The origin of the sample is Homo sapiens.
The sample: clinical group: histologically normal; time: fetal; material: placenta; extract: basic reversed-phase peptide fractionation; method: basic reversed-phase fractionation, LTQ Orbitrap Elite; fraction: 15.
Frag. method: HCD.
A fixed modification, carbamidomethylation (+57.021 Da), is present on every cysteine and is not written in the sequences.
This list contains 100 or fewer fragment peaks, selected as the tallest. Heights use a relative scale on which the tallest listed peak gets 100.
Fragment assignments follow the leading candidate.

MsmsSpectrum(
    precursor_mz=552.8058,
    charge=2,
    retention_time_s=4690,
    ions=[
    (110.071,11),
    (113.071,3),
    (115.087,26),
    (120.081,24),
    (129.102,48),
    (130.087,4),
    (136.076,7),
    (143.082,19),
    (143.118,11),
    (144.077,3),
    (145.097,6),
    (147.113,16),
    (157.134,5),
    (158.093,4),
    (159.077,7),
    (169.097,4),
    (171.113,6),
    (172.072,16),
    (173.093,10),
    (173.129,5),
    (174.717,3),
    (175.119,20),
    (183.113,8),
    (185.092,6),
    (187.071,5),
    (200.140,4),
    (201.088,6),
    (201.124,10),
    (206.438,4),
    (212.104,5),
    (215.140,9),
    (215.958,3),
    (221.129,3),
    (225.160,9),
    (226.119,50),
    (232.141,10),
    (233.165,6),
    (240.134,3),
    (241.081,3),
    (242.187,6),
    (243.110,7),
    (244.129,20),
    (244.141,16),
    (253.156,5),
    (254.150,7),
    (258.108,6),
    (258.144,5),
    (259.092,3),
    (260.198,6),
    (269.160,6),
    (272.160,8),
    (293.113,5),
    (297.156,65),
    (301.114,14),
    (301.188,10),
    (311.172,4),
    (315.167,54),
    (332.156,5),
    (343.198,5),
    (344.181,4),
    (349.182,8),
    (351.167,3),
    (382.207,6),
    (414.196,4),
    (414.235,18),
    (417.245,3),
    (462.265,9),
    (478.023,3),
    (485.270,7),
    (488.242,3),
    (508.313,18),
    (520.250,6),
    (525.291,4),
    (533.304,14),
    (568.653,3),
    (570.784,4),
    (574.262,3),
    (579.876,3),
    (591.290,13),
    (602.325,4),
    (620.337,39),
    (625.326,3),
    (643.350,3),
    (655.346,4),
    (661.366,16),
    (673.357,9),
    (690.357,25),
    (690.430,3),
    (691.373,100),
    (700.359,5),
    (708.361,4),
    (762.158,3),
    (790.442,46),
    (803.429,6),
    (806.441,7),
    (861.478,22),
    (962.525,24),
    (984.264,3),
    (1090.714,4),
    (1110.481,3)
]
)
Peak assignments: 175.119 = y1, 349.182 = y3, 462.265 = y4, 533.304 = y5, 620.337 = y6, 691.373 = y7, 790.442 = y8, 861.478 = y9, 962.525 = y10, 143.082 = b1, 244.129 = b2, 315.167 = b3, 414.235 = b4, 485.270 = b5, 158.093 = y1-NH3, 244.141 = y2-H2O, 332.156 = y3-NH3, 602.325 = y6-H2O, 673.357 = y7-H2O, 226.119 = b2-H2O, 297.156 = b3-H2O, 625.326 = b7-H2O, 115.087 = a1, 143.118 = AV-CO internal, 145.097 = TA-CO internal, 159.077 = AS internal, 171.113 = AV internal, 173.093 = TA internal, 173.129 = LS-CO internal, 183.113 = LS-H2O internal, 201.124 = LS internal, 240.134 = VAS-H2O internal, 254.150 = TAV-H2O internal, 258.144 = VAS internal, 272.160 = TAV internal, 343.198 = TAVA internal
Candidate: [+43.0058]-VTAVASALSSR, 99%
Monoisotopic mass: 1103.5935 Da; Error: +3.2 ppm; Backbone bonds with an ion: 9 of 10; Protein's organism: Homo sapiens; Order not fixed by the main ion series: none